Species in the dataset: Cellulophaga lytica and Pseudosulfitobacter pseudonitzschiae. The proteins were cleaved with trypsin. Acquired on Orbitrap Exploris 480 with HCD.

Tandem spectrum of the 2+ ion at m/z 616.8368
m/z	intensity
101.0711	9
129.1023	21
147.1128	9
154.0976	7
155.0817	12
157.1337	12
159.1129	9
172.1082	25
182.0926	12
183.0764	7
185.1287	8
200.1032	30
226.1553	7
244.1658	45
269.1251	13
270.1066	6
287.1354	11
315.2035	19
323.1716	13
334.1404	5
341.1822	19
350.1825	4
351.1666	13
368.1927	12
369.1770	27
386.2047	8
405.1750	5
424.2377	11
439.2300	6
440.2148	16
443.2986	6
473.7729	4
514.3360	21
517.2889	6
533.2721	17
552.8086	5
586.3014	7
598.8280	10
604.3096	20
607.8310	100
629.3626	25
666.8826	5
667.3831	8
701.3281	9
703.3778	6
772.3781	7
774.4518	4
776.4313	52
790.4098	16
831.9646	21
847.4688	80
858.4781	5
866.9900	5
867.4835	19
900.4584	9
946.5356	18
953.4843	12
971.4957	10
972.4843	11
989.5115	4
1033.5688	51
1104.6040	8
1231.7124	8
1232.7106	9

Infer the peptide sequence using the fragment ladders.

A precursor at m/z 616.8368 with charge 2+ means a neutral mass of 1231.659 Da.

Starting from water plus a proton (19.018), the y series reads from the C-terminus:
y1 147.1128: +128.0950 = K
y2 244.1658: +97.0530 = P
y3 315.2035: +71.0377 = A
y4 443.2986: +128.0951 = K
y5 514.3360: +71.0374 = A
y6 629.3626: +115.0266 = D
y7 776.4313: +147.0687 = F
y8 847.4688: +71.0375 = A
y9 946.5356: +99.0668 = V
y10 1033.5688: +87.0332 = S
y11 1104.6040: +71.0352 = A
Last y ion to whole peptide (MH+): 128.06 = Q

From a start of one proton (1.007), the b ions read from the N-terminal end:
b2 200.1032: +199.0959 = a gap (could be A + Q, in either order)
b3 287.1354: +87.0322 = S
b4 386.2047: +99.0693 = V
b6 604.3096: +218.1049 = a gap (could be A + F, in either order)
b? 989.5115: +385.2019 = a stretch of undetermined residues
From the last b ion to the whole peptide (MH+, less water): 225.14 = a gap (could be K + P, in either order)

We match the spectrum to QASVAFDAKAPK, calculated mass 1231.656 Da.

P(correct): 99%
Peak annotations: 101.0711 [a1] | 129.1023 [y1-H2O] | 147.1128 [y1] | 172.1082 [a2] | 182.0926 [b2-H2O] | 183.0764 [b2-NH3] | 200.1032 [b2] | 226.1553 [y2-H2O] | 244.1658 [y2] | 269.1251 [b3-H2O] | 270.1066 [b3-NH3] | 287.1354 [b3] | 315.2035 [y3] | 334.1404 [internal AFD] | 368.1927 [b4-H2O] | 369.1770 [b4-NH3] | 386.2047 [b4] | 405.1750 [internal AFDA] | 424.2377 [y8 2+] | 439.2300 [b5-H2O] | 440.2148 [b5-NH3] | 443.2986 [y4] | 473.7729 [y9 2+] | 514.3360 [y5] | 517.2889 [y10 2+] | 552.8086 [y11 2+] | 586.3014 [b6-H2O] | 604.3096 [b6] | 607.8310 [prec-H2O 2+] | 629.3626 [y6] | 701.3281 [b7-H2O] | 776.4313 [y7] | 847.4688 [y8] | 900.4584 [b9-H2O] | 946.5356 [y9] | 971.4957 [b10-H2O] | 972.4843 [b10-NH3] | 989.5115 [b10] | 1033.5688 [y10] | 1104.6040 [y11]